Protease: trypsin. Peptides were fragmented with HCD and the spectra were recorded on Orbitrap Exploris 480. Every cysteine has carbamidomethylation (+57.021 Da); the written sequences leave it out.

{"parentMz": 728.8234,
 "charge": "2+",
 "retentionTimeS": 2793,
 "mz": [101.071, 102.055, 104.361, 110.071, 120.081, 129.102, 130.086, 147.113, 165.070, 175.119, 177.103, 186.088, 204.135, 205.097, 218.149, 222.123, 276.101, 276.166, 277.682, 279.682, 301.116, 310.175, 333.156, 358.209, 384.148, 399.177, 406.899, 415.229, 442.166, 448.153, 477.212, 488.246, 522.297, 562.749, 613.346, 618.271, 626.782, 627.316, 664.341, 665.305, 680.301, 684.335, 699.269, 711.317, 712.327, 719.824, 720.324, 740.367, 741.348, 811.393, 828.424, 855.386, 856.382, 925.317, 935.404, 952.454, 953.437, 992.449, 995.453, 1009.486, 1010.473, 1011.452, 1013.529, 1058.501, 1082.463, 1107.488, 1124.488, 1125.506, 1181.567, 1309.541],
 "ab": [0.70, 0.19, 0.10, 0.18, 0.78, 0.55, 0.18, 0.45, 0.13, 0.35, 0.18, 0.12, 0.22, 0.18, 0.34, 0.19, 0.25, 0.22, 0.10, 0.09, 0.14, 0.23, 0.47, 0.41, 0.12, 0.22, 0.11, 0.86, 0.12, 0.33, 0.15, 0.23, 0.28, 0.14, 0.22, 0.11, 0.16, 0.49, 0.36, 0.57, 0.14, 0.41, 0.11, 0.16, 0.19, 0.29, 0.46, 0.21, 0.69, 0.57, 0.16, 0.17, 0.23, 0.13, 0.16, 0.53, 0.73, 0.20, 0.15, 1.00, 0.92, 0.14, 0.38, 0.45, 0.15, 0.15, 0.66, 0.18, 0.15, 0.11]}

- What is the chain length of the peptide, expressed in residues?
  Length: 13 residues.

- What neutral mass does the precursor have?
  Taking the proton mass 1.00728 off the m/z and then multiplying by 2 gives 1455.632 Da.

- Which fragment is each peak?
  101.071: immonium Q, 102.055: immonium E, 175.119: y(1), 276.101: b(2), 276.166: y(2), 384.148: b(4)-CH4SO, 448.153: b(4), 488.246: y(4), 719.824: parent-H2O(2+), 720.324: parent-H2O(2+) M+1, 811.393: y(7), 1009.486: y(9), 1107.488: y(10)-NH3

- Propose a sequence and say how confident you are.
  M(+15.99)QGDPTPPEPDTR
ID confidence: 99%

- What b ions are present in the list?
  b2 and b4.

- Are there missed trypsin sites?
  No missed sites.